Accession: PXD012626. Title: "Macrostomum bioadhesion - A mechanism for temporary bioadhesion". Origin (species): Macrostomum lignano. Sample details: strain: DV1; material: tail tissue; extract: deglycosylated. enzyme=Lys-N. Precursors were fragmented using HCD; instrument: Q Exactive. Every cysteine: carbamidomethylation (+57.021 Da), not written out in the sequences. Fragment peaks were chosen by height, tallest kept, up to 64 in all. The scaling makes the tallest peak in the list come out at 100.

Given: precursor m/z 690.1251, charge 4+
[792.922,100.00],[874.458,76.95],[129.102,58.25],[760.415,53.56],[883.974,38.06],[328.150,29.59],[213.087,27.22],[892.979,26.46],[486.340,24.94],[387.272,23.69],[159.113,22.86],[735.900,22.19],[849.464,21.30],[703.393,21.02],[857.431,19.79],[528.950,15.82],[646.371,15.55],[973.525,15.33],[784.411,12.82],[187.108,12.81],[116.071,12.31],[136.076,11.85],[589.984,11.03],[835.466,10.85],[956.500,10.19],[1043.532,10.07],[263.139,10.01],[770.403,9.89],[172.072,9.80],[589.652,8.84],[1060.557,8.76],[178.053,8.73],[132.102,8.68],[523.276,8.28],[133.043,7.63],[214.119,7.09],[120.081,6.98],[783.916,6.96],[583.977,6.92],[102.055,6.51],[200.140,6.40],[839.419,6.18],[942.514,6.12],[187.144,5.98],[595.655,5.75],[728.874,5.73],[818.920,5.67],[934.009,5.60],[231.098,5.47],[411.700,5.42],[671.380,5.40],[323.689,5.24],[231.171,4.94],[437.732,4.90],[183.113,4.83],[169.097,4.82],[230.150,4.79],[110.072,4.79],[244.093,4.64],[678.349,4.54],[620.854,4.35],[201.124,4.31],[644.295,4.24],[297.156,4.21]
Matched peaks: [(132.10, "y1 +L"), (231.17, "y2 +V"), (387.27, "y3 +R"), (486.34, "y4 +V"), (646.37, "y5 +C"), (323.69, "y5++"), (703.39, "y6 +G"), (760.42, "y7 +G"), (874.46, "y8 +N"), (437.73, "y8++"), (973.53, "y9 +V"), (1060.56, "y10 +S"), (230.15, "b2 +KT"), (620.85, "b11++"), (671.38, "b12++ +T"), (735.90, "b13++ +E"), (792.92, "b14++ +N"), (528.95, "b14+++"), (849.46, "b15++ +I"), (892.98, "b16++ +S"), (595.66, "b16+++"), (942.51, "b17++ +V"), (857.43, "y8-NH3"), (956.50, "y9-NH3"), (1043.53, "y10-NH3"), (783.92, "b14-H2O++"), (784.41, "b14-NH3++"), (883.97, "b16-H2O++"), (934.01, "b17-NH3++"), (159.11, "internal SV-CO"), (169.10, "internal SV-H2O"), (172.07, "internal NG"), (183.11, "internal IS-H2O"), (187.11, "internal SV"), (201.12, "internal IS"), (213.09, "internal ET-H2O"), (214.12, "internal VN"), (231.10, "internal ET"), (244.09, "internal EN"), (102.06, "Imm-E"), (133.04, "Imm-C(cam)")]
Ranking:
1) KTLGGKEIRQETENISVNGGCVRVL (confident, 99%)
Modifications: only the fixed ones
Molecular formula: C115H201N37O39S
Precursor mass error: +4.0 ppm
Share of listed intensity explained: 74%
Protein: VWFC domain-containing protein (BOX15_Mlig025292g3, A0A267DTH6)
Neutral mass: 2756.471 Da